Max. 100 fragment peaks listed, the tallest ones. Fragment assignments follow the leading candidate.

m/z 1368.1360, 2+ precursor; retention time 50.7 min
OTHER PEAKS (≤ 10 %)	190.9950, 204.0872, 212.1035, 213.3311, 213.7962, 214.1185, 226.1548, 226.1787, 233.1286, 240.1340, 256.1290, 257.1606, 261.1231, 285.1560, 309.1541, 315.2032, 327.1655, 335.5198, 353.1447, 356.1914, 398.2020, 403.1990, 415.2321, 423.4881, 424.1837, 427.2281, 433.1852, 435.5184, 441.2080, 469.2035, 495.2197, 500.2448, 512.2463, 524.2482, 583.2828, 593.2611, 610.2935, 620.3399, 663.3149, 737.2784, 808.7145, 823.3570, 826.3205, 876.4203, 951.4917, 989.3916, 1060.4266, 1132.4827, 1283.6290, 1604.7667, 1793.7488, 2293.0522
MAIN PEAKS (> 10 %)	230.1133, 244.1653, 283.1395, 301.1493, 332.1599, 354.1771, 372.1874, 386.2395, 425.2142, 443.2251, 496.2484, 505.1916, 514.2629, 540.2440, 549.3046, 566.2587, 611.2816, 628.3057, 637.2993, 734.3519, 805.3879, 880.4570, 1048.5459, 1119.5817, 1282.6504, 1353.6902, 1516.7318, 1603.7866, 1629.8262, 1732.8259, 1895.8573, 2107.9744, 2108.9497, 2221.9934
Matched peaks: 1048.5459: y10, 1119.5817: y11, 2107.9744: y19, 880.4570: y8, 1282.6504: y12, 354.1771: b5-H2O, 1353.6902: y13, 425.2142: b6-H2O, 514.2629: b7, 443.2251: b6, 244.1653: y2, 372.1874: b5, 1603.7866: y15, 611.2816: b8-NH3, 1516.7318: y14, 301.1493: b4, 230.1133: b3, 1732.8259: y16, 283.1395: b4-H2O, 505.1916: internal PDYE, 386.2395: y4, 637.2993: internal PYAYAA, 332.1599: internal YAP, 628.3057: b8, 549.3046: y5, 2221.9934: y20, 496.2484: b7-H2O, 566.2587: internal PYAYA, 315.2032: y3, 663.3149: internal PAPYAY, 620.3399: y6, 285.1560: internal AAAA, 951.4917: y9, 2293.0522: y21, 214.1185: internal AAA, 403.1990: internal AYAP, 212.1035: b3-H2O, 261.1231: internal PY, 1132.4827: b12, 610.2935: b8-H2O, 415.2321: a6, 226.1548: y2-H2O, 233.1286: internal PY-CO, 823.3570: b10-NH3, 240.1340: internal APA
Shortlist:
- SAAAAAANPDYESYAYAPAPYAYAAPK	99%
Elemental formula: C126H175N29O40; Theoretical neutral mass: 2734.2551 Da; Precursor error: +0.9 ppm; Intensity explained: 72%; Cleavages seen: 20 of 26; Residues whose order the peaks leave open: S1-A3, P9-Y11, P20-Y21, P26-K27

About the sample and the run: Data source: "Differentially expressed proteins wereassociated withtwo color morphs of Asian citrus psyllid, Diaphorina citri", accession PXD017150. Sample species: Diaphorina citri. The protease here was trypsin. The experiment used Q Exactive as its mass spectrometer.